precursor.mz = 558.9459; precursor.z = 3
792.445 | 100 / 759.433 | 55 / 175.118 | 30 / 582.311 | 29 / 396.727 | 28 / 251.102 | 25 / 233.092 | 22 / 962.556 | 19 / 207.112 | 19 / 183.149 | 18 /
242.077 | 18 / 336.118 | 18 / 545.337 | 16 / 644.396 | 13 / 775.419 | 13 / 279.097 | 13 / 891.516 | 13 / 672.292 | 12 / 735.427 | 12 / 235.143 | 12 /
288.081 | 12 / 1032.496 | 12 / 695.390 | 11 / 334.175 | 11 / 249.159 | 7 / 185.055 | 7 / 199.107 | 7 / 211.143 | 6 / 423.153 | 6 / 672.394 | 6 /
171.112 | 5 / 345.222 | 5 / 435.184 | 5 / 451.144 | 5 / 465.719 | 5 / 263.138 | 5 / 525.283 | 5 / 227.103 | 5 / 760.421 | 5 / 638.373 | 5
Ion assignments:
* 171.112 = int. VA
* 175.118 = y1
* 183.149 = int. PI-CO
* 211.143 = int. PI
* 235.143 = int. YV-CO
* 251.102 = a2
* 263.138 = int. YV
* 279.097 = b2
* 288.081 = int. DGD
* 334.175 = int. YVA
* 336.118 = b3
* 396.727 = y6(2+)
* 423.153 = a4
* 435.184 = int. GDYV
* 451.144 = b4
* 582.311 = y4
* 695.390 = y5
* 775.419 = y6-NH3
* 792.445 = y6
* 891.516 = y7
* 962.556 = y8
Proposed peptide: YDGDYVAVPINVH[Carbamidomethyl]R (favoured, 70%)

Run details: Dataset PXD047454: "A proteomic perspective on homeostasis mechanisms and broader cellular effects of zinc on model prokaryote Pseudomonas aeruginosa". Species sampled: Pseudomonas aeruginosa PAO1. Sample conditions: material: cells; medium: M9 minimal medium; time: 16 h (mid-log phase). Enzyme used for proteolysis: trypsin. The mass spectrometer used for acquisition was Q Exactive.